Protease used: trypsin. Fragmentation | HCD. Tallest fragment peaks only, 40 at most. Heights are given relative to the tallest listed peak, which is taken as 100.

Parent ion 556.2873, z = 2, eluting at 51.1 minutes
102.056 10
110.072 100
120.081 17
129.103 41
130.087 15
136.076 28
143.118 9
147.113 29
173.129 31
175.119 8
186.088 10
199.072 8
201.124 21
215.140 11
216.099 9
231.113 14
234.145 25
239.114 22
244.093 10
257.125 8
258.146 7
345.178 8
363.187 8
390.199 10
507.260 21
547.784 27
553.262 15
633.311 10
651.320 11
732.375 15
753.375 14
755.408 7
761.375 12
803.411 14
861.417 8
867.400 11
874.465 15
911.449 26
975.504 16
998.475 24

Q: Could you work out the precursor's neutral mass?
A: It is 1110.560 Da, since (m/z − 1.00728) × 2 gives that value.

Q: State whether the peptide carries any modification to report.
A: No modification to report.

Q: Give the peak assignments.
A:
ion	m/z
imm E	102.056
y1-H2O	129.103
y1-NH3	130.087
imm Y	136.076
y1	147.113
a2	173.129
b2	201.124
b3	258.146
y3	390.199
y4	553.262
y6	753.375
y8	911.449
y9	998.475

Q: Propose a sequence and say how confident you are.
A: LSGTSLYNEK
Est. probability: 99%
Alternatives: none

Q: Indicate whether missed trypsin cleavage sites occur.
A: Missed sites: 0.

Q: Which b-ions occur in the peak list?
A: b2 and b3.

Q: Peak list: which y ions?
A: y1, y3, y4, y6, y8 and y9.